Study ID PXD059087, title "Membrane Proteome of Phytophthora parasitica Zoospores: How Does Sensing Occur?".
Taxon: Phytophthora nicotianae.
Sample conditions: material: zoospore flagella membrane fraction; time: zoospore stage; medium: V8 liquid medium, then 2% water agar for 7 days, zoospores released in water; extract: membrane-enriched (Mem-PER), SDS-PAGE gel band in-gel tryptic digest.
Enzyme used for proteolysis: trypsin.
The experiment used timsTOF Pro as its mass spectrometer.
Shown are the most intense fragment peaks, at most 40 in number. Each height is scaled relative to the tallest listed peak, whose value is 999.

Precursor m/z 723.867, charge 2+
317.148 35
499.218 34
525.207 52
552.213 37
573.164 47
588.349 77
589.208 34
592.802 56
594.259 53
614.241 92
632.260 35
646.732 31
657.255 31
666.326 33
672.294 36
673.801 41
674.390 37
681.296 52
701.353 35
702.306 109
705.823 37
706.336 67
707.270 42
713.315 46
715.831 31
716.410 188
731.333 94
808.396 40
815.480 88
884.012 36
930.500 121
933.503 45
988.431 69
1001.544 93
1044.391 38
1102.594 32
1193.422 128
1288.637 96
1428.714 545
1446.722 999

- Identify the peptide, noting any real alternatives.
  GTGETADVQQTIAR [0.99]

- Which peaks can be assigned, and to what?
  * 499.218 = b6-H2O
* 588.349 = y5
* 614.241 = b7-H2O
* 632.260 = b7
* 713.315 = b8-H2O
* 716.410 = y6
* 731.333 = b8
* 815.480 = y7
* 930.500 = y8
* 1001.544 = y9
* 1102.594 = y10
* 1288.637 = y12
* 1446.722 = p

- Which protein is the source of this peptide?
  Tubby C-terminal domain-containing protein (AM587_10000991, W2K1Z3), residues 148 to 161 (not unique: other genes encoding it, 1).

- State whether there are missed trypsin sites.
  None present.